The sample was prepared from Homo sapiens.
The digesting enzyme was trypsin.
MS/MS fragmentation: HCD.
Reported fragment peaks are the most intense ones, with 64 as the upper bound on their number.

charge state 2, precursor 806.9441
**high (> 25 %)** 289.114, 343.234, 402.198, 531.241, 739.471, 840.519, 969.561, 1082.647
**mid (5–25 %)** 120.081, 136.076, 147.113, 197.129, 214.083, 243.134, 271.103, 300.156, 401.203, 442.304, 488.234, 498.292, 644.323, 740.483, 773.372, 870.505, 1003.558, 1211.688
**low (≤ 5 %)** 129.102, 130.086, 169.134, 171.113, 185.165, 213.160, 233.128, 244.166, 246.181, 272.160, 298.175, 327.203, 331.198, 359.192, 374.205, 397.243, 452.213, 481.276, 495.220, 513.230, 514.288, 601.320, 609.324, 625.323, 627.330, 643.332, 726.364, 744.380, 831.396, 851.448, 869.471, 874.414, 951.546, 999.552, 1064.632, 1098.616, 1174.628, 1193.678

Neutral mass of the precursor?
1611.874 Da, where the mass equals 2 times (m/z − 1.00728).

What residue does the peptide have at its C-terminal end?
The residue is lysine (K).

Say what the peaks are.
{"y1 +K": 147.113, "y2 +V": 246.181, "y3 +P": 343.234, "y4 +V": 442.304, "y7 +PSL": 739.471, "y8 +T": 840.519, "y9 +E": 969.561, "y10 +L": 1082.647, "y11 +E": 1211.688, "b3 +(carb)-STG": 289.114, "b4 +L": 402.198, "b5 +E": 531.241, "b6 +L": 644.323, "b7 +E": 773.372, "b8 +T": 874.414, "y1-H2O": 129.102, "y1-NH3": 130.086, "y9-H2O": 951.546, "y10-H2O": 1064.632, "y11-H2O": 1193.678, "b2-H2O": 214.083, "b3-H2O": 271.103, "b5-H2O": 513.230, "a4": 374.205, "int(VP-CO)": 169.134, "int(GL)": 171.113, "int(LV-CO)": 185.165, "int(VP)": 197.129, "int(LV)": 213.160, "int(LE)": 243.134, "int(TGL)": 272.160, "int(PSL)": 298.175, "int(GLE)": 300.156, "int(PSLV)": 397.243, "int(TGLE)": 401.203}

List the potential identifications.
(carb)-STGLELETPSLVPVK (prob. 0.99)

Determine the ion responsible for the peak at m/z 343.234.
The m/z 343.234 peak is y3, meaning the last 3 residues (PVK), charge 1+.

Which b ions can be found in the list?
b3, b4, b5, b6, b7 and b8.

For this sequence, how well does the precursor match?
The mass error is +1.0 ppm, as the calculated m/z is 806.9433.

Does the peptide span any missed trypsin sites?
None.